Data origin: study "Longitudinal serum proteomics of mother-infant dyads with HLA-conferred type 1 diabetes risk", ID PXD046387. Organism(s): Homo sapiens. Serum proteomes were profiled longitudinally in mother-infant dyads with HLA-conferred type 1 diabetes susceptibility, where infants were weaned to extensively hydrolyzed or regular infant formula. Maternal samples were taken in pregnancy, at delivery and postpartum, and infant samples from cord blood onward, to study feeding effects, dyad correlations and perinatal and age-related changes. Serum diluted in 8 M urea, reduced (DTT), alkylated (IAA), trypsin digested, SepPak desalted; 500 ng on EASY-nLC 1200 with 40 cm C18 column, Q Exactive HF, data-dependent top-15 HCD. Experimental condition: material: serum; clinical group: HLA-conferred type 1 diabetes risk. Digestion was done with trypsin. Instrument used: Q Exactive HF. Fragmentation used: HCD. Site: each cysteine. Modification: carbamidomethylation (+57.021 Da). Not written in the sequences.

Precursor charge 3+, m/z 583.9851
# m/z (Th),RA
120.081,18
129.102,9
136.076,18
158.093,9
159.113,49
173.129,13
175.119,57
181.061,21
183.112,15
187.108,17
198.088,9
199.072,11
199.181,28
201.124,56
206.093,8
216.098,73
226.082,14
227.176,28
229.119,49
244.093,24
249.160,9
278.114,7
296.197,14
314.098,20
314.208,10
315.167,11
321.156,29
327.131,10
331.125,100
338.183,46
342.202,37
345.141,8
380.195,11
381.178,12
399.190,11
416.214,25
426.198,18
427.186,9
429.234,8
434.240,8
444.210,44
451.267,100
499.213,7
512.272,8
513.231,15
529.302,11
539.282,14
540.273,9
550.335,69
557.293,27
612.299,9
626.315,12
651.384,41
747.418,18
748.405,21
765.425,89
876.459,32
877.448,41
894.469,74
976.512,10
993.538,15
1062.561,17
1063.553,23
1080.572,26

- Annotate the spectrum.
  175.119 (y1), 338.183 (y2), 451.267 (y3), 550.335 (y4), 651.384 (y5), 765.425 (y6), 894.469 (y7), 993.538 (y8), 1080.572 (y9), 216.098 (b2), 331.125 (b3), 444.210 (b4), 557.293 (b5), 158.093 (y1-NH3), 321.156 (y2-NH3), 434.240 (y3-NH3), 747.418 (y6-H2O), 748.405 (y6-NH3), 876.459 (y7-H2O), 877.448 (y7-NH3), 976.512 (y8-NH3), 1062.561 (y9-H2O), 1063.553 (y9-NH3), 198.088 (b2-H2O), 199.072 (b2-NH3), 314.098 (b3-NH3), 426.198 (b4-H2O), 427.186 (b4-NH3), 539.282 (b5-H2O), 540.273 (b5-NH3), 416.214 (a4), 529.302 (a5), 159.113 (int(SV-CO)), 173.129 (int(LS-CO)), 183.112 (int(LS-H2O)), 187.108 (int(SV)), 199.181 (int(IL-CO)), 201.124 (int(LS)), 227.176 (int(IL)), 229.119 (int(DI)), 244.093 (int(QD)), 296.197 (int(LLS-H2O)), 314.208 (int(LLS)), 315.167 (int(NTV)), 327.131 (int(ENT-H2O)), 342.202 (int(DIL)), 345.141 (int(ENT)), 429.234 (int(LSVE)), 136.076 (imm. Y)

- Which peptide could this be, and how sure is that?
  SQDILLSVENTVIYR
Assignment confidence: confident

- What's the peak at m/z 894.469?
  At m/z 894.469 the ion is y7, which denotes the last 7 residues (ENTVIYR), charge 1+.

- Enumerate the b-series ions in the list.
  b2, b3, b4 and b5.